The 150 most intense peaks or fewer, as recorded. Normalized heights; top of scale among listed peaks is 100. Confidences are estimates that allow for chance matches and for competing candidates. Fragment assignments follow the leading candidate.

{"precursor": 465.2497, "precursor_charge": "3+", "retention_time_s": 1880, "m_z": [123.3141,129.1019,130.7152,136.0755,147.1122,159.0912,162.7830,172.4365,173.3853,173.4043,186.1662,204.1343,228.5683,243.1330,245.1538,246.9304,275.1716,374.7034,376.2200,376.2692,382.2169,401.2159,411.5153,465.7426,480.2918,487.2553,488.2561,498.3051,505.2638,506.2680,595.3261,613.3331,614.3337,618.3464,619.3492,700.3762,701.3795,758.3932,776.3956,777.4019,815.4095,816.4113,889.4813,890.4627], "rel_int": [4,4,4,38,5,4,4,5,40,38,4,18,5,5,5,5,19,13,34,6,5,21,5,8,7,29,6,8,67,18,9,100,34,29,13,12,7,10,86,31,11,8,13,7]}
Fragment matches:
m/z 147.1122: y1
m/z 204.1343: y2
m/z 275.1716: y3
m/z 376.2200: y4
m/z 505.2638: y5
m/z 618.3464: y6
m/z 498.3051: b4
m/z 613.3331: b5
m/z 776.3956: b6
m/z 889.4813: b7
m/z 129.1019: y1-H2O
m/z 487.2553: y5-H2O
m/z 480.2918: b4-H2O
m/z 595.3261: b5-H2O
m/z 758.3932: b6-H2O
m/z 243.1330: LE internal
m/z 136.0755: immonium Y
m/z 488.2561: y5-H2O isotope
m/z 506.2680: y5 isotope
m/z 614.3337: b5 isotope
m/z 619.3492: y6 isotope
m/z 777.4019: b6 isotope
Peptide: ERLVDYLETAGK, 99%
Mods: none | Elemental formula: C61H100N16O21 | Calculated mass: 1392.7249 Da | Error: +1.7 ppm | Cleavages seen: 8 of 11 | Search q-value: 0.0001 | Species: Ferrimicrobium acidiphilum | Observed mass: 1392.727 Da | Residues the ladder does not order: E1-V4

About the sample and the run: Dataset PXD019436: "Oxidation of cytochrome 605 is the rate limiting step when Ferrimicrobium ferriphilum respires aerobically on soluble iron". This sample is of Ferrimicrobium acidiphilum DSM 19497 origin. The sample: run type: fraction series; strain: DSM 19497; material: cells; fraction: basic reverse phase fraction 08. Enzyme used for proteolysis: trypsin. Instrument: Orbitrap Fusion; fragmentation: HCD.